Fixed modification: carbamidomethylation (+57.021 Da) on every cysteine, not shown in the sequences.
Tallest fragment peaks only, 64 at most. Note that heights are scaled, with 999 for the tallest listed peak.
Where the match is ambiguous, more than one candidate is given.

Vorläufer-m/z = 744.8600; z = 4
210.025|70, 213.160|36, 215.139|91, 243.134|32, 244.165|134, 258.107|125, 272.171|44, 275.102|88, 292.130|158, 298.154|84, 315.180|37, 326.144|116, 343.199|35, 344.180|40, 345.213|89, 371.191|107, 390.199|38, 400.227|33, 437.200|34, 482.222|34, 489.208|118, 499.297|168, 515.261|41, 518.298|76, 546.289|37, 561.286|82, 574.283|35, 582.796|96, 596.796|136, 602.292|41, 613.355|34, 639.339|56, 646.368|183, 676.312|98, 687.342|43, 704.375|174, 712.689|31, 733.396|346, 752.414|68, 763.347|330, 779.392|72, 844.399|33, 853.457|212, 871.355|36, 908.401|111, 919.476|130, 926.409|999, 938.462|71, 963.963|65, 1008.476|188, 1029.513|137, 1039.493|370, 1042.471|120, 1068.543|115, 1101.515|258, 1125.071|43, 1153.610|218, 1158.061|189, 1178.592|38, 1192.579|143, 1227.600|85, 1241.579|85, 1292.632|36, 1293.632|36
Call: YQGAEILWAQ(deam)EEHKNMGAWSFVQPR - 75%; or YQGAEILWAQEEHKN(deam)MGAWSFVQPR - 10%
Positional isomers that this scan does not fully resolve.
Protein: 2-oxoglutarate dehydrogenase, mitochondrial (ogdh-1, O61199); Precursor neutral mass: 2975.411 Da
Ion assignments for the leading candidate: 258.11 [int(GAE)], 272.17 [y2], 275.10 [b2-NH3], 292.13 [b2], 315.18 [y5-NH3++], 371.19 [int(GAEI)], 400.23 [y3], 499.30 [y4], 515.26 [y9-H2O++], 646.37 [y5], 733.40 [y6], 779.39 [y13++], 919.48 [y7], 938.46 [y24+++], 963.96 [y16-H2O++], 1008.48 [y17++], 1029.51 [y9-H2O], 1101.52 [y18++], 1158.06 [y19++], 1178.59 [y10], 1292.63 [y11], 1293.63 [y11 13C]

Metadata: Biological source: Caenorhabditis elegans. The sample: material: whole worms; extract: tryptic digest of worm lysate. Proteins were proteolysed with trypsin. Instrument: Q Exactive.